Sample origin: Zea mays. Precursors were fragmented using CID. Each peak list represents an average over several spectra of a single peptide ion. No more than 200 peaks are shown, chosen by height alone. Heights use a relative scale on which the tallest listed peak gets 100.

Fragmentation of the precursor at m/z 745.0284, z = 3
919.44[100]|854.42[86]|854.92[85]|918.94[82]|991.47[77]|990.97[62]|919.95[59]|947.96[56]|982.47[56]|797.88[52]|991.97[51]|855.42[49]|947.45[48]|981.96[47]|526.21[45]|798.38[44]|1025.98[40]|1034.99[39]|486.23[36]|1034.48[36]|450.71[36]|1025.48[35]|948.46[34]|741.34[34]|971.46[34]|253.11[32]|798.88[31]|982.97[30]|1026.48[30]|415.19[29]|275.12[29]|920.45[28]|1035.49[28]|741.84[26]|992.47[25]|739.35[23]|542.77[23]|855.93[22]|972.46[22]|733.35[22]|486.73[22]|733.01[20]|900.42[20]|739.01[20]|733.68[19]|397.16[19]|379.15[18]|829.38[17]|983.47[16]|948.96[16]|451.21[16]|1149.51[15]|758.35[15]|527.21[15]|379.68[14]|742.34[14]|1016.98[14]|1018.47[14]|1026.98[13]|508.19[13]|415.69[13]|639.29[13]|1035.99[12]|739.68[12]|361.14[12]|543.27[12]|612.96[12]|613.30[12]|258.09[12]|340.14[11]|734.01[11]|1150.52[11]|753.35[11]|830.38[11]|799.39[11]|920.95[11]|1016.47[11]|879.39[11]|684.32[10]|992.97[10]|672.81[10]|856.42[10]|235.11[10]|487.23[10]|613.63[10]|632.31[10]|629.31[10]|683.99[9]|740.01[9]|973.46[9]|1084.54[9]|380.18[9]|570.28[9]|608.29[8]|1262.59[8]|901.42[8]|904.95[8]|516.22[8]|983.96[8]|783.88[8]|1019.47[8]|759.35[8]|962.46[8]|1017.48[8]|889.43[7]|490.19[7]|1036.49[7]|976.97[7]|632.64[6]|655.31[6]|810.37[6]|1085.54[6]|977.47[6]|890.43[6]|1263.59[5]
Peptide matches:
#1 HHPGSIEAAAIMEHILEGSSF - almost certain, 99%
Mods: none; Theoretical neutral mass: 2232.0634 Da; Order taken from the database: P3-S5
Marked peaks:
mz,ion
235.11,y2-H2O
253.11,y2
275.12,b2
340.14,y3
379.15,y4-H2O
379.68,b7++
380.18,b7++ iso1
397.16,y4
415.19,b8++
415.69,b8++ iso1
450.71,b9++
451.21,b9++ iso1
486.23,b10++
486.73,b10++ iso1
487.23,b10++ iso2
508.19,y5-H2O
516.22,b5
526.21,y5
527.21,y5 iso1
542.77,b11++
543.27,b11++ iso1
608.29,b12++
629.31,b6
639.29,y6
672.81,b13++
739.01,parent-H2O+++
739.35,parent-H2O+++ iso1
739.68,parent-H2O+++ iso2
740.01,parent-H2O+++ iso3
741.34,b14++
741.84,b14++ iso1
742.34,b14++ iso2
758.35,b7
759.35,b7 iso1
797.88,b15++
798.38,b15++ iso1
798.88,b15++ iso2
799.39,b15++ iso3
829.38,b8
830.38,b8 iso1
854.42,b16++
854.92,b16++ iso1
855.42,b16++ iso2
855.93,b16++ iso3
889.43,y8
890.43,y8 iso1
900.42,b9
901.42,b9 iso1
918.94,b17++
919.44,b17++ iso1
919.95,b17++ iso2
920.45,b17++ iso3
947.45,b18++
947.96,b18++ iso1
948.46,b18++ iso2
948.96,b18++ iso3
971.46,b10
972.46,b10 iso1
973.46,b10 iso2
981.96,b19-H2O++
982.47,b19-H2O++ iso1
982.97,b19-H2O++ iso2
983.47,b19-H2O++ iso3
990.97,b19++
991.47,b19++ iso1
991.97,b19++ iso2
992.47,b19++ iso3
1018.47,y9
1019.47,y9 iso1
1025.48,b20-H2O++
1025.98,b20-H2O++ iso1
1026.48,b20-H2O++ iso2
1026.98,b20-H2O++ iso3
1034.48,b20++
1034.99,b20++ iso1
1035.49,b20++ iso2
1035.99,b20++ iso3
1084.54,b11
1085.54,b11 iso1
1149.51,y10
1150.52,y10 iso1
1262.59,y11
1263.59,y11 iso1